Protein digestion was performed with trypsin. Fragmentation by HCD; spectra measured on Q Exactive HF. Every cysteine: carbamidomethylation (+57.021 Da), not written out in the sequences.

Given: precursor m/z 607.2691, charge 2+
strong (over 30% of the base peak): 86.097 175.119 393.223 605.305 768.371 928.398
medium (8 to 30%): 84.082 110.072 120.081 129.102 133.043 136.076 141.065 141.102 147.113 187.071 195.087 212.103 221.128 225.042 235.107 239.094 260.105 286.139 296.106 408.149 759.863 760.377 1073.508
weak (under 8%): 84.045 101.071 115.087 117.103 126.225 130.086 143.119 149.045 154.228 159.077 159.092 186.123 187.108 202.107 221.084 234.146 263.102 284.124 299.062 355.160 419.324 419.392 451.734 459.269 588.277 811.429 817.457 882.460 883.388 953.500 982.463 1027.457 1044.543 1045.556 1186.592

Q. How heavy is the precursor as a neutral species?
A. Taking the proton mass 1.00728 off the m/z and then multiplying by 2 gives 1212.524 Da.

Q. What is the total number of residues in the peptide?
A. 10 amino acid residues.

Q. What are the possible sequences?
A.
#1 ADVCYPDFAR - 99%

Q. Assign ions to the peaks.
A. 120.08 -> immonium F | 133.04 -> immonium C(cam) | 136.08 -> immonium Y | 159.08 -> a2 | 175.12 -> y1 | 187.07 -> b2 | 286.14 -> b3 | 393.22 -> y3 | 588.28 -> y5-NH3 | 605.31 -> y5 | 768.37 -> y6 | 928.40 -> y7 | 1027.46 -> y8

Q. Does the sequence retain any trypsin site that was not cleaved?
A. There are none.